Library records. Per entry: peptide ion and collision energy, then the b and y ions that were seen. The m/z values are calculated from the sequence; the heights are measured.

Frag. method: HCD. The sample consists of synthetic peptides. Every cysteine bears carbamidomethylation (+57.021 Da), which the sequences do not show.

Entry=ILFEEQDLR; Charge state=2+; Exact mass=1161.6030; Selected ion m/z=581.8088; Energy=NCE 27
175.119 3 <y1>
227.175 36 <b2>
288.203 5 <y2>
374.244 4 <b3>
403.230 3 <y3>
468.725 21 <y7 2+>
503.286 2 <b4>
525.267 7 <y8 2+>
531.289 9 <y4>
660.331 22 <y5>
789.374 30 <y6>
936.442 100 <y7>
1049.526 12 <y8>

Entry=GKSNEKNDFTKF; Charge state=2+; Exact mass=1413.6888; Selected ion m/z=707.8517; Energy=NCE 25
186.124 9 <b2>
294.181 22 <y2>
395.229 4 <y3>
542.297 9 <y4>
561.265 4 <b10 2+>
615.293 22 <y10 2+>
625.312 100 <b11 2+>
873.406 13 <b8>
899.462 4 <y7>
1020.474 13 <b9>
1121.522 26 <b10>
1229.580 9 <y10>

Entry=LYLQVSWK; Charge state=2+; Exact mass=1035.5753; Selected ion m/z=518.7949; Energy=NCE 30
147.113 7 <y1>
277.155 39 <b2>
333.192 10 <y2>
380.721 3 <y6 2+>
390.239 3 <b3>
420.224 18 <y3>
462.253 3 <y7 2+>
518.297 9 <b4>
519.293 30 <y4>
647.351 23 <y5>
760.435 100 <y6>
923.499 31 <y7>

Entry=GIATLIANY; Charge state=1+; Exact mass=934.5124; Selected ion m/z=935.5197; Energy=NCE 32
171.113 29 <b2>
242.150 35 <b3>
296.124 31 <y2>
343.198 96 <b4>
456.282 100 <b5>
569.366 33 <b6>

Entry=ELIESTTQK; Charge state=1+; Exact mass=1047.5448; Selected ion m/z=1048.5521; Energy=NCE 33
147.113 7 <y1>
243.134 100 <b2>
275.171 25 <y2>
356.218 40 <b3>
376.219 65 <y3>
477.267 49 <y4>
485.261 34 <b4>
564.299 88 <y5>
572.293 15 <b5>
673.340 4 <b6>
693.341 57 <y6>
774.388 2 <b7>
806.425 26 <y7>
902.447 3 <b8>
919.509 5 <y8>

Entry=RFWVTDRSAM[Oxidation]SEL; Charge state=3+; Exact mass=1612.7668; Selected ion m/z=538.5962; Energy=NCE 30
132.102 37 <y1>
245.632 1 <b3 2+>
304.177 1 <b2>
345.690 2 <b5 2+>
348.177 2 <y3>
481.254 4 <b7 2+>
490.256 11 <b3>
524.770 3 <b8 2+>
560.288 25 <b9 2+>
589.325 7 <b4>
633.806 65 <b10 2+>
677.322 49 <b11 2+>
741.843 100 <b12 2+>
805.399 4 <b6>
1025.457 1 <y9>

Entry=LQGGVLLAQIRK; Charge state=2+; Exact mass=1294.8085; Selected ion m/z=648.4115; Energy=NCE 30
147.113 21 <y1>
242.150 39 <b2>
299.171 7 <b3>
303.214 5 <y2>
356.193 5 <b4>
416.298 5 <y3>
421.285 3 <y7 2+>
455.261 6 <b5>
499.329 4 <y9 2+>
527.840 17 <y10 2+>
544.357 8 <y4>
568.345 5 <b6>
575.359 1 <b11 2+>
591.870 21 <y11 2+>
615.394 31 <y5>
728.478 30 <y6>
841.562 44 <y7>
940.630 7 <y8>
997.652 11 <y9>
1054.673 100 <y10>
1182.732 1 <y11>